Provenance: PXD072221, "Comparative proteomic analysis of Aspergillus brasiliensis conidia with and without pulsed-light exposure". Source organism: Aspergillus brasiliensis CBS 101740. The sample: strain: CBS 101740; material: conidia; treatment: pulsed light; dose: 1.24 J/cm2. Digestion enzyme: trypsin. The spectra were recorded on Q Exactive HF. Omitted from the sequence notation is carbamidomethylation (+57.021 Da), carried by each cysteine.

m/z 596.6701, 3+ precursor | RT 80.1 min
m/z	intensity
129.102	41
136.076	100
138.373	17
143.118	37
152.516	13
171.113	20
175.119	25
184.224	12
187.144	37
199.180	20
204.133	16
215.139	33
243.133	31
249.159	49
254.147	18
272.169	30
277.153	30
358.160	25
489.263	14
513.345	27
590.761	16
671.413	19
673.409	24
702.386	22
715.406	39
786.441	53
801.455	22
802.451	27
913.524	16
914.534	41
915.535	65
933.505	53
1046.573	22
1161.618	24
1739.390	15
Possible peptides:
1. VATILEDLFASDIKPR | 0.99
Modifications: none
Chemical formula: C81H134N20O25
Calculated mass: 1786.9829 Da
Intensity explained: 38%
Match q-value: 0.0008
Protein: Nucleoporin Nup120/160-domain-containing protein (ASPBRDRAFT_174868, A0A1L9UQN2)
Residues: 821-836
Fragment matches:
786.441 → y(7)
933.505 → y(8)
715.406 → y(6)
143.118 → a(2)
272.169 → y(2)
513.345 → y(4)
175.119 → y(1)
358.160 → internal-LED
1161.618 → y(10)
1046.573 → y(9)
702.386 → y(12)++
171.113 → b(2)
254.147 → b(3)-H2O